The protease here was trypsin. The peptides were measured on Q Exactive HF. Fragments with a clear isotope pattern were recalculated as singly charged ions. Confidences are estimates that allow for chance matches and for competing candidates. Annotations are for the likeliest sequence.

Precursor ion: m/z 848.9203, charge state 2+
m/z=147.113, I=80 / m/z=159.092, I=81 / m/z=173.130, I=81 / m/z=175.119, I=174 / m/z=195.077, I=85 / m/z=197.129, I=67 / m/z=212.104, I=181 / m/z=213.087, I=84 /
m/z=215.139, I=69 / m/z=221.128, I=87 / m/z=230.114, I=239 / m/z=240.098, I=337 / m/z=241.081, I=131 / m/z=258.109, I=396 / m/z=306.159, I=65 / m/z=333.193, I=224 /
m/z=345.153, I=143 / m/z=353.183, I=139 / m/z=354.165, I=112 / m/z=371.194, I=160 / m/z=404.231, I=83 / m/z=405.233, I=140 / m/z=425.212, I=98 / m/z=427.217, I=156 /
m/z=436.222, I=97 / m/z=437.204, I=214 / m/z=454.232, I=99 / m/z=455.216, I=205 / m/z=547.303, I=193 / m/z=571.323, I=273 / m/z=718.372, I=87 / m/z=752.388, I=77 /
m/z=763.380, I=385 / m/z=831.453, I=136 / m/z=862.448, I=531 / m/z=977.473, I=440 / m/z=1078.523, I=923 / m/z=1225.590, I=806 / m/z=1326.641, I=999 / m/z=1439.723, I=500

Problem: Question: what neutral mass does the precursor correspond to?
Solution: The m/z less the proton mass (1.00728), all multiplied by 2, is 1695.826 Da.

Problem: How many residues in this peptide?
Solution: The peptide is 14 residues long.

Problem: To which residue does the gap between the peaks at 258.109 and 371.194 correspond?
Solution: The distance between the peaks is 113.085, which fits the residue mass of leucine or isoleucine (L/I), 113.084.

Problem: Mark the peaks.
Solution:
y1 175.12
int. IT-H2O 197.13
int. IT 215.14
a2 230.11
b2-H2O 240.10
b2-NH3 241.08
b2 258.11
y2 306.16
b3-H2O 353.18
b3-NH3 354.17
b3 371.19
b4-H2O 454.23
b4-NH3 455.22
y4 547.30
y6 763.38
y7 862.45
y8 977.47
y9 1078.52
y10 1225.59
y11 1326.64
y12 1439.72

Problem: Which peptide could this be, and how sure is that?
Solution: QEITFTDVSEQLMR - 90%

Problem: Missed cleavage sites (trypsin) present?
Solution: Zero missed sites.